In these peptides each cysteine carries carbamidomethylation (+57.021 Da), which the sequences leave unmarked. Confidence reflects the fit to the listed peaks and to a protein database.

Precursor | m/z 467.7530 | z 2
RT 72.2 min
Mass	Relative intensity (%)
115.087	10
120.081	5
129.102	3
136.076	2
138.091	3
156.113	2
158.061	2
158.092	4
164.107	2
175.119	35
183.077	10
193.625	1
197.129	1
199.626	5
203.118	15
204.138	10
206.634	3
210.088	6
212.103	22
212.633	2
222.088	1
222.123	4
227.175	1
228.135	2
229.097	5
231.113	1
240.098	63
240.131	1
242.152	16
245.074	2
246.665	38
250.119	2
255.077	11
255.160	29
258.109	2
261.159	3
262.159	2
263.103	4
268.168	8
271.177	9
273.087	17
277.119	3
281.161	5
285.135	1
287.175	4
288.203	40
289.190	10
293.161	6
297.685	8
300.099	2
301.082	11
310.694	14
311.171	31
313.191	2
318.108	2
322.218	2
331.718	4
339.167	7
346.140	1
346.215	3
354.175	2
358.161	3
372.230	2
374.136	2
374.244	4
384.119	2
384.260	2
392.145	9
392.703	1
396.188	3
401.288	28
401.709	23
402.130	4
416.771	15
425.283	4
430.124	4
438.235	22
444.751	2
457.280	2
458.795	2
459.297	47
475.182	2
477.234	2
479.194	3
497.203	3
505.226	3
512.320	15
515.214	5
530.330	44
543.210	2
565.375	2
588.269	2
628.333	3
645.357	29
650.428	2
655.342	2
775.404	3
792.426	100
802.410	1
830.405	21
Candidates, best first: {"[Dimethyl]-NFDEILR": 0.90}
Molecular formula: C42H67N11O13
Calculated mass: 933.4920 Da
Precursor error: -0.6 ppm
Bonds covered: 6 of 6
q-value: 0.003
Labelled peaks: 115.09 a1, 120.08 F immonium, 158.09 y1-NH3, 175.12 y1, 262.16 a2, 271.18 y2-NH3, 288.20 y2, 358.16 DEI internal, 374.14 FDE-H2O internal, 384.26 y3-NH3, 392.15 FDE internal, 401.29 y3, 505.23 FDEI internal, 512.32 y4-H2O, 530.33 y4, 628.33 y5-NH3, 645.36 y5, 775.40 y6-NH3, 792.43 y6

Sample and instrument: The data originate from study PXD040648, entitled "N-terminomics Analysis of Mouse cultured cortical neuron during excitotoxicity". The material is from Mus musculus. Conditions of this sample: strain: C57BL/6; material: primary cortical neurons (embryonic, 7 days in vitro); medium: neurobasal medium with B27; extract: N-terminal peptide enrichment (TAILS); fraction: fraction 1. The peptides come from proteins digested with trypsin. The mass spectrometer used was LTQ Orbitrap, with HCD as the fragmentation method.